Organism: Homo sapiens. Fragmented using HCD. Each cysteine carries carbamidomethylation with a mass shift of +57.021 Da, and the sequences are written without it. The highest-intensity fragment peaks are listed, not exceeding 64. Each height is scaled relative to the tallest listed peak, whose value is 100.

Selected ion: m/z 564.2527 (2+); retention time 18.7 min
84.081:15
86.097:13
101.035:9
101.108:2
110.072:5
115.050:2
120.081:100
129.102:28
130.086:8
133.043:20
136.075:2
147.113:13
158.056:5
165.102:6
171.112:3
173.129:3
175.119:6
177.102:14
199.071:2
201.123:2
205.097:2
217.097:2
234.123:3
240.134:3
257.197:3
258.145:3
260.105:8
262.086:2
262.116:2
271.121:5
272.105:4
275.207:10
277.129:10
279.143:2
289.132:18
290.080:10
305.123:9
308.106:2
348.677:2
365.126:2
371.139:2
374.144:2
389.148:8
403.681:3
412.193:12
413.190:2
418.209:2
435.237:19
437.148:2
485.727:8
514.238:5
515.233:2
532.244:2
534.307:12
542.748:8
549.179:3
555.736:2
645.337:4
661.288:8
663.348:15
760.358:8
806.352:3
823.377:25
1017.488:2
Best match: (carb)-GGFCEVCKK
Probability: 0.99
Next best: -
Monoisotopic mass: 1126.4900 Da | Matched intensity: 80% | Bonds covered: 8 of 8 | Protein: Prosaposin (PSAP, P07602) | Protein positions: 406-414 | Taxon: Homo sapiens | Residues whose order the peaks leave open: none
Peak annotations: immonium F at 120.081, y(1)-H2O at 129.102, y(6) at 823.377, immonium C(cam) at 133.043, y(3) at 435.237, int. CK at 289.132, y(5) at 663.348, immonium K-NH3 at 84.081, int. GF-CO at 177.102, y(1) at 147.113, y(4) at 534.307, y(6) 2+ at 412.193, y(2) at 275.207, int. CE at 290.080, a(3) at 277.129, b(3) at 305.123, b(1) at 101.035, y(1)-NH3 at 130.086, int. CEV at 389.148, y(7) 2+ at 485.727, int. VC at 260.105, b(2) at 158.056, y(8) 2+ at 514.238, y(5)-H2O at 645.337, y(6)-NH3 at 806.352, y(6)-NH3 2+ at 403.681, int. CEVC at 549.179, y(2)-H2O at 257.197, int. FC at 308.106, int. CEV-H2O at 371.139, y(3)-NH3 at 418.209, int. FCE at 437.148, precursor-NH3 2+ at 555.736, int. CE-CO at 262.086, int. GF at 205.097, int. GFC at 365.126, immonium K at 101.108